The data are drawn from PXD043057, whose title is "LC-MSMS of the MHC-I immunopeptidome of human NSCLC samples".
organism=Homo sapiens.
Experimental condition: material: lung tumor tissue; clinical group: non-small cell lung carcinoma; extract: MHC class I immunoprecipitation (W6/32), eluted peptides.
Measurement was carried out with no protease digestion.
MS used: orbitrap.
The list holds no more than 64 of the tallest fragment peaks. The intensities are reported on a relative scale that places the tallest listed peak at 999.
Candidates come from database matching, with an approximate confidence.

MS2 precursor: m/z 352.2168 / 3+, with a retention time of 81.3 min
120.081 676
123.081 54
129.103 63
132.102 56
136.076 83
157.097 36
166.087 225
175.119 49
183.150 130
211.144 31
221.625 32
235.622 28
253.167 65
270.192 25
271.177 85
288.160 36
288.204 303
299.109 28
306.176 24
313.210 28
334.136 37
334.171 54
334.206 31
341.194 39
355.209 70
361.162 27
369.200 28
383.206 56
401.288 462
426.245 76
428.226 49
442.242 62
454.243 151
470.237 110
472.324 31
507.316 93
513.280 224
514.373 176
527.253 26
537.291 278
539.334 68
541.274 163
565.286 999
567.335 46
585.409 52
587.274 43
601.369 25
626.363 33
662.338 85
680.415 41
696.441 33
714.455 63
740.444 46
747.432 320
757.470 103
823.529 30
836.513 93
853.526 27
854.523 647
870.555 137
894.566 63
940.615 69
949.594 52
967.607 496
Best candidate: SPREALIRL - confident
PTMs: none
Precursor error: -0.9 ppm
Bonds covered: 8 of 8
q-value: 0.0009
Source protein: Zinc finger protein 202 (ZNF202, O95125)
Position in protein: 59-67
Species: Homo sapiens
Precursor neutral mass: 1053.629 Da
Marked peaks: y1+ (132.102); y2+ (288.204); y3+ (401.288); y4+ (514.373); y5+ (585.409); y6+ (714.455); y7+ (870.555); y8+ (967.607); b3+ (341.194); b4+ (470.237); b4++ (235.622); b5+ (541.274); y2-H2O+ (270.192); y2-NH3+ (271.177); y6-H2O+ (696.441); y7-NH3+ (853.526); y8-H2O+ (949.594); a2+ (157.097); a4+ (442.242); a5+ (513.280); int. PRE (383.206); int. PREA (454.243); int. PREALI (680.415)